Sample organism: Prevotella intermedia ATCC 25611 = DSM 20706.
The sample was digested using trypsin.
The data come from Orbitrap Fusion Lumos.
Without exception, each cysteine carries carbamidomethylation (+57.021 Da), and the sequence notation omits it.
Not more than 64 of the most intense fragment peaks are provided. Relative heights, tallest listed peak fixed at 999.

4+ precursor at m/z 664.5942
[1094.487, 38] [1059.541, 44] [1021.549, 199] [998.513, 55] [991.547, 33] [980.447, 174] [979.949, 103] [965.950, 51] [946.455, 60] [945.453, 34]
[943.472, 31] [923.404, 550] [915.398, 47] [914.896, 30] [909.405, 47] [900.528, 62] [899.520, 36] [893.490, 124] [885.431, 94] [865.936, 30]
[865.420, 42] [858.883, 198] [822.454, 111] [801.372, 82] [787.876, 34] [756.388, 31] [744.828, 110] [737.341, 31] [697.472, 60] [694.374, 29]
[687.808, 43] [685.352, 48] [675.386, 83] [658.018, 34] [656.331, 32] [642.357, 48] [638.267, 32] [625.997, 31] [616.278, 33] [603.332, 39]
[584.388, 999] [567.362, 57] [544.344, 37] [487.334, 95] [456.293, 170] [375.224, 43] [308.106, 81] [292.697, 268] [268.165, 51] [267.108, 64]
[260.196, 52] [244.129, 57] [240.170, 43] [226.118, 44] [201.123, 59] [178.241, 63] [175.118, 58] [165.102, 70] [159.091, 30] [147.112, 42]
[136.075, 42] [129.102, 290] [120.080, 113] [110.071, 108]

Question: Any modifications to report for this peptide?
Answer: Yes, methylation on E11.

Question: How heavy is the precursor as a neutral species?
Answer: M = (m/z − 1.00728) × 4 = 2654.348 Da.

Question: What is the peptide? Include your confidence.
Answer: HEQGWVDELHE(me)NLDELIPAIRK
Confidence: probable

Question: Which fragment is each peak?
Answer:
110.071 imm. H
129.102 y1-H2O
147.112 y1
159.091 imm. W
267.108 b2
292.697 y5²⁺
487.334 y4
567.362 y5-NH3
584.388 y5
616.278 b10²⁺
638.267 b5
687.808 b11²⁺
697.472 y6
737.341 b6
744.828 b12²⁺
801.372 b13²⁺
858.883 b14²⁺
893.490 y15-H2O²⁺
914.896 b15-NH3²⁺
915.398 b15-NH3²⁺ M+1
923.404 b15²⁺
979.949 b16²⁺
980.447 b16²⁺ M+1
1094.487 b9

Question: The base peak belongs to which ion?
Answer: Ion y5 is the peak at m/z 584.388: the last 5 residues (PAIRK), charge 1+.

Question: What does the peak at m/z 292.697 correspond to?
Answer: The m/z 292.697 peak is y5²⁺, meaning the last 5 residues (PAIRK), charge 2+.

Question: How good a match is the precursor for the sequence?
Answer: Expected m/z 664.5936; deviation +0.9 ppm.

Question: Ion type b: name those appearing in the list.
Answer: b2, b5, b6, b9, b10, b11, b12, b13, b14, b15 and b16.